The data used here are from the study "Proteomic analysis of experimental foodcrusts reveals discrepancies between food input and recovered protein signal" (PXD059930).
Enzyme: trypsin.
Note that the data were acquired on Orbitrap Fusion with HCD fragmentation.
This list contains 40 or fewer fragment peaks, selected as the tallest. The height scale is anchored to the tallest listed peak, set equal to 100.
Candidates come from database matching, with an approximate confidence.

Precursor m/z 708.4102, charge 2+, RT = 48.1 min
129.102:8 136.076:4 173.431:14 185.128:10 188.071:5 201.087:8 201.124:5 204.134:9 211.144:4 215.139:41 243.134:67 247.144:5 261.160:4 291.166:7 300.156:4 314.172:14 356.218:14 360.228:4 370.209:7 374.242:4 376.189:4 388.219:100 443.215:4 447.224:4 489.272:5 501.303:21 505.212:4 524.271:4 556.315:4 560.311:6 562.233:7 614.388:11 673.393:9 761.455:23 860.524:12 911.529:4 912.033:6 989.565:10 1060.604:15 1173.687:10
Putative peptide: LELAEVFLLPSGK
How sure: 0.99
Precursor mass error: -0.9 ppm
Share of listed intensity explained: 85%
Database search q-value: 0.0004
Stretches of unproven order: L1-E2, G12-K13
Identified fragments: 129.102 y1-18, 185.128 int LA, 201.087 int AE, 204.134 y2, 211.144 int LP, 215.139 a2, 243.134 b2, 247.144 int VF, 261.160 int FL, 291.166 y3, 300.156 int AEV, 314.172 int ELA, 356.218 b3, 360.228 int VFL, 370.209 y4-18, 374.242 int FLL, 376.189 int EVF, 388.219 y4, 443.215 int ELAE, 447.224 int AEVF, 489.272 int EVFL, 501.303 y5, 614.388 y6, 761.455 y7, 860.524 y8, 989.565 y9, 1060.604 y10, 1173.687 y11